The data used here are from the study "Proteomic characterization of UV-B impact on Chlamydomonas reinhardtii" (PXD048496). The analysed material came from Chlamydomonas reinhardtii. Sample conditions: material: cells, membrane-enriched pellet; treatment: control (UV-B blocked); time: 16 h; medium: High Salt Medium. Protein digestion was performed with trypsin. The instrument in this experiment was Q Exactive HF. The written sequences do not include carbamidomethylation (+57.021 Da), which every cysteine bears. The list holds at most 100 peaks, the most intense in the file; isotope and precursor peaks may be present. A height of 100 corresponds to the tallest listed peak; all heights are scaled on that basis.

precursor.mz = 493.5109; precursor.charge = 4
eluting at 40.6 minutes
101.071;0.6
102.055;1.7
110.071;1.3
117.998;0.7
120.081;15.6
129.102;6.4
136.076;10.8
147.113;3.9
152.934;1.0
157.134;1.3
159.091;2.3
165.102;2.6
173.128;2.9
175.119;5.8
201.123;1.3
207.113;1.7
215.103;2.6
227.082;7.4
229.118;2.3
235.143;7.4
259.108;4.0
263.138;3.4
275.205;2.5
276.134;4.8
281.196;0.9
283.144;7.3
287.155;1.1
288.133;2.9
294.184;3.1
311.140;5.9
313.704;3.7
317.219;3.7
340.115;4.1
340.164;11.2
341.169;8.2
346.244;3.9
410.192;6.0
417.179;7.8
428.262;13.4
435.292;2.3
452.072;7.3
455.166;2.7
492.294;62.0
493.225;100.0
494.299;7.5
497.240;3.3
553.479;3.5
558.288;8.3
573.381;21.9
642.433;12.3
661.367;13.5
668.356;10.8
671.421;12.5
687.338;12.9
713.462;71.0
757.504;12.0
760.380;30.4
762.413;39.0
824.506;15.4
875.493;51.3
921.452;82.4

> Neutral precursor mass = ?
Multiplying (m/z − 1.00728) by 4 gives a neutral mass of 1970.014 Da.

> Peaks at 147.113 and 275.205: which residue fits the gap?
The distance between the peaks is 128.092, which fits the residue mass of lysine (K), 128.095.

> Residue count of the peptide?
Residue count: 16.

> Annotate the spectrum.
101.07: imm Q, 102.06: imm E, 120.08: imm F, 129.10: y1-H2O, 136.08: imm Y, 147.11: y1, 159.09: imm W, 275.21: y2, 346.24: y3, 417.18: int. TWE, 558.29: b5, 661.37: y5, 687.34: b6, 762.41: y6, 875.49: y7

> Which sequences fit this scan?
KAQTEEFYVITWEAKK
Reliability: 99%

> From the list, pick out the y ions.
y1, y2, y3, y5, y6 and y7.

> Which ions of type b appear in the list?
b5 and b6.